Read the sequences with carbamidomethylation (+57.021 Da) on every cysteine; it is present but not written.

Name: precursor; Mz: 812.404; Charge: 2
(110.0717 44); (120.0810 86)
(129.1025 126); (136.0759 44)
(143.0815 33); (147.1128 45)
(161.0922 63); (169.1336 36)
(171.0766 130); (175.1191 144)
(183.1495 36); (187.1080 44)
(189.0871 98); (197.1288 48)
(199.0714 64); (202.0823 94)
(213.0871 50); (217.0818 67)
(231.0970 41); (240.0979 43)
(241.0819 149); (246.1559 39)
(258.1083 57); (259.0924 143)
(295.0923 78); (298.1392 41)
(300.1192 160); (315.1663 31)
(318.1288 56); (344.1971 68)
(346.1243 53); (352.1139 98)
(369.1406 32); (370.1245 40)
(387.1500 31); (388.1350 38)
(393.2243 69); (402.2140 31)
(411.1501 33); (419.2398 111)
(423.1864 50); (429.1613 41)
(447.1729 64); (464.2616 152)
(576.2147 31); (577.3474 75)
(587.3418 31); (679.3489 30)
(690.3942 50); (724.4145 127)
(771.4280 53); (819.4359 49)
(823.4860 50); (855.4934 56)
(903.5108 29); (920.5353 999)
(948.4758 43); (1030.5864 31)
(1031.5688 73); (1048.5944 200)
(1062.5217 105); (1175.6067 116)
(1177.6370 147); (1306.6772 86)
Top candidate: TSEEEQPVFIAFAR
Estimated confidence: secure, 99%
Molecular formula: C73H110N18O24 | Calculated monoisotopic mass: 1622.7940 Da | Share of listed intensity explained: 71% | Cleavages seen: 12 of 13 | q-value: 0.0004 | Observed mass: 1622.793 Da | Stretches of unproven order: T1-S2
Interpreted peaks: 920.54 = y8, 1048.59 = y9, 300.12 = b3-H2O, 464.26 = y4, 241.08 = int(EE-H2O), 1177.64 = y10, 175.12 = y1, 259.09 = int(EE), 171.08 = b2-H2O, 724.41 = y6, 189.09 = b2, 1306.68 = y11, 120.08 = imm(F), 577.35 = y5, 1031.57 = y9-NH3, 393.22 = y3, 344.20 = int(PVF), 217.08 = int(SE), 199.07 = int(SE-H2O), 447.17 = b4, 161.09 = a2, 258.11 = int(EQ), 318.13 = b3, 346.12 = int(SEE), 823.49 = y7, 197.13 = int(PV), 240.10 = int(EQ-H2O), 429.16 = b4-H2O, 231.10 = int(EE-CO), 370.12 = int(EEE-H2O), 246.16 = y2, 388.14 = int(EEE), 169.13 = int(PV-CO), 369.14 = int(EEQ-H2O), 576.21 = b5, 387.15 = int(EEQ), 903.51 = y8-NH3

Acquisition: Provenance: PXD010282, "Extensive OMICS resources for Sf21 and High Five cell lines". Species in the dataset: Spodoptera frugiperda and Trichoplusia ni. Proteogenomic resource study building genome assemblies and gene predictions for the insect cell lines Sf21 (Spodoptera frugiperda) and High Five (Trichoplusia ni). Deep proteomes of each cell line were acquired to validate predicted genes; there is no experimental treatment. Recorded for this sample: strain: Sf21; material: cells; extract: tryptic peptides, high pH reversed-phase prefractionated; method: MaxQuant Andromeda peak list, HCD FTMS. Peptides were generated by digestion with trypsin. Note that fragments of known charge are reported as if singly charged.